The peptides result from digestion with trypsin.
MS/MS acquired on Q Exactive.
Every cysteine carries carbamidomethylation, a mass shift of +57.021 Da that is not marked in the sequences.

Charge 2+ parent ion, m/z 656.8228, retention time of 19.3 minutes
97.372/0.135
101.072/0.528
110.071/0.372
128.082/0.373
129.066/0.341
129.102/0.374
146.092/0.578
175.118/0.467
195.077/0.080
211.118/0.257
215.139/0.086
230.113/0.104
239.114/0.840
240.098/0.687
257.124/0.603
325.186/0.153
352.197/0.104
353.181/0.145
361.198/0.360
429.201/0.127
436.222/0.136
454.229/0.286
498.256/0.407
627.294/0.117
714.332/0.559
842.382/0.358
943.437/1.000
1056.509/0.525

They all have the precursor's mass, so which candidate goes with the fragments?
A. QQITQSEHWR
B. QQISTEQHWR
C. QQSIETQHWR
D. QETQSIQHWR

Which one? A, QQITQSEHWR. Count the b and y ions that match: 9 for A, 6 for B, 5 for C and 3 for D.

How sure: 99%
Peak labels: 101.072: a1 | 110.071: imm(H) | 175.118: y1 | 215.139: IT internal | 230.113: TQ internal | 239.114: b2-H2O | 240.098: b2-NH3 | 257.124: b2 | 352.197: b3-H2O | 353.181: b3-NH3 | 361.198: y2 | 454.229: b4-NH3 | 498.256: y3 | 627.294: y4 | 714.332: y5 | 842.382: y6 | 943.437: y7 | 1056.509: y8